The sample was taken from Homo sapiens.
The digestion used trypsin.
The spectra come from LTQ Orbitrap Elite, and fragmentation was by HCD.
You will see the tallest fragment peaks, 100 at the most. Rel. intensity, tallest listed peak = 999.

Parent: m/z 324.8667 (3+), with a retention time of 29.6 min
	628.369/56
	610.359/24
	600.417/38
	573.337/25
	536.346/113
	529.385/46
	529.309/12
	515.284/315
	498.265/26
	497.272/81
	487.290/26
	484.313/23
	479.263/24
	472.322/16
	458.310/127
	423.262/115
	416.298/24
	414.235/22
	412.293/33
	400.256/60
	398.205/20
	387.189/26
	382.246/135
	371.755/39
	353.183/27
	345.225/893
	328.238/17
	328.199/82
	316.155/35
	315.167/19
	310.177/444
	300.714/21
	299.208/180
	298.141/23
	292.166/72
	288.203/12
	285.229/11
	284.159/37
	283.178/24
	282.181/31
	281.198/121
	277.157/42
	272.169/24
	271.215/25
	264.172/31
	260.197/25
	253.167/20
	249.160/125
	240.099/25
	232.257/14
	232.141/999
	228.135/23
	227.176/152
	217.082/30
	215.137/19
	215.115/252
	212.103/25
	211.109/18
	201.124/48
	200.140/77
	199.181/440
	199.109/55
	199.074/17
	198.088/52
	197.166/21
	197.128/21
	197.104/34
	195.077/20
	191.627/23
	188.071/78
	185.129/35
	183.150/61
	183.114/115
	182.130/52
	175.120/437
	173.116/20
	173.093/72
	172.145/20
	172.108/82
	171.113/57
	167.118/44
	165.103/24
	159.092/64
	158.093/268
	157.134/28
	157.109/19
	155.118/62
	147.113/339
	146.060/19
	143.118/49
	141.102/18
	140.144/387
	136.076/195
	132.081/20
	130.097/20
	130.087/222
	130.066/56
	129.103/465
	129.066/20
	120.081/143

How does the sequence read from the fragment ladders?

The precursor sits at m/z 324.8667 with charge 3+, so the neutral mass is 971.578 Da.

y series (read from the C-terminus; start 19.018, water plus a proton):
y1 175.120: +156.102 = R
y2 232.141: +57.021 = G
y3 345.225: +113.084 = L/I
y4 458.310: +113.085 = L/I
y5 573.337: +115.027 = D
Going from the last y ion to the whole peptide (MH+): 399.25 = residues left unassigned

Reading from the N-terminal end, the b series starts at a proton (1.007):
b2 200.140: +199.133 = a mass that would fit A + K
b3 299.208: +99.068 = V
b4 400.256: +101.048 = T
b5 515.284: +115.028 = D
b6 628.369: +113.085 = L/I
From the end of the b ladder to the whole peptide (MH+, less water): 326.21 = residues left unassigned

Sequence with mass gaps: (199.133 Da)VTDLLGR. I and L are not distinguished.

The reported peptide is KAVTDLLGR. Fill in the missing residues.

The gap of 199.133 is KA, calculated 199.132.
Its calculated mass is 971.576 Da, and the precursor gives 971.578.

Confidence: confident, 99%
Marked peaks:
* 141.102 = b3-H2O^2
* 143.118 = int(AV-CO)
* 157.109 = y1-H2O
* 158.093 = y1-NH3
* 171.113 = int(AV)
* 172.145 = a2
* 173.116 = y3^2
* 175.120 = y1
* 182.130 = b2-H2O
* 183.114 = b2-NH3
* 191.627 = b4-H2O^2
* 199.074 = int(TD-H2O)
* 199.181 = int(LL-CO)
* 200.140 = b2
* 201.124 = int(VT)
* 215.115 = y2-NH3
* 217.082 = int(TD)
* 227.176 = int(LL)
* 232.141 = y2
* 271.215 = a3
* 281.198 = b3-H2O
* 282.181 = b3-NH3
* 299.208 = b3
* 328.199 = y3-NH3
* 345.225 = y3
* 382.246 = b4-H2O
* 387.189 = int(AVTD)
* 400.256 = b4
* 414.235 = y8-NH3^2
* 458.310 = y4
* 487.290 = a5
* 497.272 = b5-H2O
* 515.284 = b5
* 573.337 = y5
* 610.359 = b6-H2O
* 628.369 = b6